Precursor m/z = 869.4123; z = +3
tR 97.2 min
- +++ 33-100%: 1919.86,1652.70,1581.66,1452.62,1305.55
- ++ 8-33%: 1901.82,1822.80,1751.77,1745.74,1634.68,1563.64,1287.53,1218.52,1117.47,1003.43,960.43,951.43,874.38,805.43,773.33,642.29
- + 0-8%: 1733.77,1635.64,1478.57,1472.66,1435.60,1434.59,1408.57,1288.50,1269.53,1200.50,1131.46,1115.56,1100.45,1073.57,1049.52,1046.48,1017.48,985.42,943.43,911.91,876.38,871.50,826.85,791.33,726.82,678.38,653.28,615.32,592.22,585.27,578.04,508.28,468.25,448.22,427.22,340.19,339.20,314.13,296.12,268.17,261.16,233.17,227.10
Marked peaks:
1652.70 → y15+
1919.86 → y18+
1452.62 → y13+
1305.55 → y12+
1581.66 → y14+
1218.52 → y11+
960.43 → y18++
1117.47 → y10+
1751.77 → y16+
874.38 → y8+
1822.80 → y17+
1563.64 → y14-H2O+
642.29 → y6+
1003.43 → y9+
773.33 → y7+
1634.68 → y15-H2O+
1287.53 → y12-H2O+
951.43 → y18-H2O++
826.85 → y15++
1435.60 → y13-NH3+
314.13 → internal SPE
876.38 → y16++
233.17 → a2+
227.10 → internal PE
448.22 → y4+
585.27 → y5+
340.19 → internal PEL
468.25 → internal PAVAE
726.82 → y13++
911.91 → y17++
1200.50 → y11-H2O+
261.16 → b2+
615.32 → internal PAVAEF
268.17 → internal PAV
985.42 → y9-H2O+
427.22 → internal LSPE
791.33 → y14++
339.20 → internal PAVA
1100.45 → y10-NH3+
653.28 → y12++
296.12 → internal SPE-H2O
508.28 → internal PELPA
Top hit: FLSPELPAVAEFSTNETMGHSADR (0.99)
Modified residues: none
Theoretical neutral mass: 2605.2119 Da
Precursor mass error: +1.2 ppm
Cleavages seen: 16 of 23
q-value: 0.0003
Observed mass: 2605.215 Da
Cleavage: one end was not made by the enzyme

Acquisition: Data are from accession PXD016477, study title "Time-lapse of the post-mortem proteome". Species sampled: Mus musculus. Recorded for this sample: strain: CBB6F1; material: mandible (dentary); genotype: wild type; treatment: post-mortem at 21 °C; time: 24 h post-mortem. Proteins were subjected to digestion with trypsin. The instrument in this experiment was Q Exactive.